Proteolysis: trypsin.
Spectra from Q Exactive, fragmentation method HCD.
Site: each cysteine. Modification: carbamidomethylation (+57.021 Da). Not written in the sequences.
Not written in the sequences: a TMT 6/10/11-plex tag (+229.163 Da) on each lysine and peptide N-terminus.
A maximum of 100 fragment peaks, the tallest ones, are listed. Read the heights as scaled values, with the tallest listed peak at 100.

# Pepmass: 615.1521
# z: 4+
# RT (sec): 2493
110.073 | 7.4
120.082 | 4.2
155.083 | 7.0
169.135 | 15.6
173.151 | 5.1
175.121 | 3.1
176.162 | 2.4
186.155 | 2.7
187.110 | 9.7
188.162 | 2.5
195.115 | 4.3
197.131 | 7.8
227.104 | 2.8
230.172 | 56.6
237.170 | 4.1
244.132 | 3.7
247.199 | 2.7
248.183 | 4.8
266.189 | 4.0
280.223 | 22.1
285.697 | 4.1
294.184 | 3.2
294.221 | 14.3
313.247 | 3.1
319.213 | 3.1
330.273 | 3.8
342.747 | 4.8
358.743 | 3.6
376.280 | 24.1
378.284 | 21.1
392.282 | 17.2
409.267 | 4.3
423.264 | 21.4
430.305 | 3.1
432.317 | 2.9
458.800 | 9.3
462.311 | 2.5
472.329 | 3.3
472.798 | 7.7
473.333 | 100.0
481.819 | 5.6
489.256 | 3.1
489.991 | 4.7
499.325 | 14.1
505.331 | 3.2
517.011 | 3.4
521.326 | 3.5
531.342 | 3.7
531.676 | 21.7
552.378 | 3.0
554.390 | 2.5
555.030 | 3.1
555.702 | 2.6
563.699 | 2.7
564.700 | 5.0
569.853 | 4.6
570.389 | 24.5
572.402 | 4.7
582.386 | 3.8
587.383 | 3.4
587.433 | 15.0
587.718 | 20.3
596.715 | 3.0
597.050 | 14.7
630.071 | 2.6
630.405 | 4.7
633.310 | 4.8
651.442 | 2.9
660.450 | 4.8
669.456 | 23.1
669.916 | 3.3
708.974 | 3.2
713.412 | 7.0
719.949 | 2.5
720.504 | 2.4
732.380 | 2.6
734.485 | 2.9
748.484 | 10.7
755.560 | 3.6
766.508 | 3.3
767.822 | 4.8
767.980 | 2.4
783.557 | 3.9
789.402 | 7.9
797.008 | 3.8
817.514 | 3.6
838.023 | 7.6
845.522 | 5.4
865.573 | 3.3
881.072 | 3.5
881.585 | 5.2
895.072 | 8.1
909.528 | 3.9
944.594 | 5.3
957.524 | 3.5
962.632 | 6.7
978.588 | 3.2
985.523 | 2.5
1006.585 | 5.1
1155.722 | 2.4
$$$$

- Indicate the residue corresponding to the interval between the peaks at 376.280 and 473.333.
  Peak-to-peak difference 97.053; matches proline (P), residue mass 97.053.

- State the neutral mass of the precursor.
  2456.579 Da, from (m/z − 1.00728) × 4.

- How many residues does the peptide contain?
  Residue count: 14.

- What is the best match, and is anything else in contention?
  1. KPVPEEKPPVPVPK (0.85)
2. none of these (0.15)

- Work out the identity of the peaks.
  169.135 -> internal-PV-CO; 195.115 -> internal-PP; 197.131 -> internal-PV; 227.104 -> internal-PE; 230.172 -> cleaved tag; 237.170 -> y2++; 294.184 -> internal-PVP; 294.221 -> b1++; 342.747 -> b2++; 376.280 -> y1; 392.282 -> b3++; 473.333 -> y2; 481.819 -> y7++; 499.325 -> b7+++; 505.331 -> b5++; 531.676 -> b8+++; 552.378 -> internal-KPP; 554.390 -> y3-H2O; 569.853 -> b6++; 572.402 -> y3; 587.433 -> b1; 597.050 -> b10+++; 651.442 -> y4-H2O; 660.450 -> y8++; 669.456 -> y4; 713.412 -> internal-PEEK; 748.484 -> b7++; 755.560 -> a3; 783.557 -> b3; 797.008 -> b8++; 838.023 -> y11++; 865.573 -> y6; 895.072 -> b10++; 909.528 -> internal-PVPEEK; 962.632 -> y7

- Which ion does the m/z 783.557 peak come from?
  Assignment for m/z 783.557: b3, i.e. the first 3 residues (KPV), charge 1+.

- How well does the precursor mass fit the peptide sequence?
  m/z calculated: 615.1458. Resulting error: +10.2 ppm.